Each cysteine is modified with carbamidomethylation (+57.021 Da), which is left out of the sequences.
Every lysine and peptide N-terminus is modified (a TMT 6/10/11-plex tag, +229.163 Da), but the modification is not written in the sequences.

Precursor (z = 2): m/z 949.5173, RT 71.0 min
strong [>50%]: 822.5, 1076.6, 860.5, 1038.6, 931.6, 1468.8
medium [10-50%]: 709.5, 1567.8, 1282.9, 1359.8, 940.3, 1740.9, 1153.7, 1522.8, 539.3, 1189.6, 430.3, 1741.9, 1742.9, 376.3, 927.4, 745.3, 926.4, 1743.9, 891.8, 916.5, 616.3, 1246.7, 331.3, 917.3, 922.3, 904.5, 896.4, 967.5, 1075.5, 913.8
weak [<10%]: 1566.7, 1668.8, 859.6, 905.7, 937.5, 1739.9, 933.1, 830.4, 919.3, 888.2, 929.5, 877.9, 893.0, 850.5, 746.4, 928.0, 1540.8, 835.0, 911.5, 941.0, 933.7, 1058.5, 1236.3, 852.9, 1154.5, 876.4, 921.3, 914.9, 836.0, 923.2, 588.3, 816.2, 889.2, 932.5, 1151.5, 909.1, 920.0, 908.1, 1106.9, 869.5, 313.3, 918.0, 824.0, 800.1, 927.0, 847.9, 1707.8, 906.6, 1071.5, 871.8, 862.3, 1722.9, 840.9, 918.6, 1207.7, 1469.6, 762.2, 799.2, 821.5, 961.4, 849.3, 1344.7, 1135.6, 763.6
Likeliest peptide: TVWEDTDLGLYK
Assignment confidence: 0.99
Next best: -
Formula: C82[13C]8H138N16[15N]2O26
Calculated mass: 1897.0239 Da
Precursor mass error: -2.0 ppm
Explained intensity: 55%
Backbone bonds with an ion: 11 of 11
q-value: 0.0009
Measured neutral mass: 1897.020 Da
Order not fixed by the main ion series: none
Ion assignments: 376.3 is y_1 +K, 539.3 is y_2 +Y, 709.5 is y_4 +GL, 822.5 is y_5 +L, 937.5 is y_6 +D, 1038.6 is y_7 +T, 1153.7 is y_8 +D, 1282.9 is y_9 +E, 1468.8 is y_10 +W, 1567.8 is y_11 +V, 331.3 is b_1 +T, 430.3 is b_2 +V, 616.3 is b_3 +W, 745.3 is b_4 +E, 860.5 is b_5 +D, 961.4 is b_6 +T, 1076.6 is b_7 +D, 1189.6 is b_8 +L, 1246.7 is b_9 +G, 1359.8 is b_10 +L, 1522.8 is b_11 +Y, 1135.6 is y_8-H2O, 1058.5 is b_7-H2O, 588.3 is a_3, 746.4 is b_4 M+1, 1154.5 is y_8 M+1, 1469.6 is y_10 M+1

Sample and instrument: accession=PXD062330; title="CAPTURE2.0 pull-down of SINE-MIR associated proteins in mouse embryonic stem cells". Species sampled: Mus musculus. Sample details: strain: embryonic stem cells; material: cells; extract: CAPTURE2.0 biotin pull-down (biotinylated dCas9 with MIR-targeting sgRNAs). Proteins were digested with trypsin. Instrument and fragmentation method: Orbitrap Eclipse, CID. Fragment tolerance: 0.5 m/z.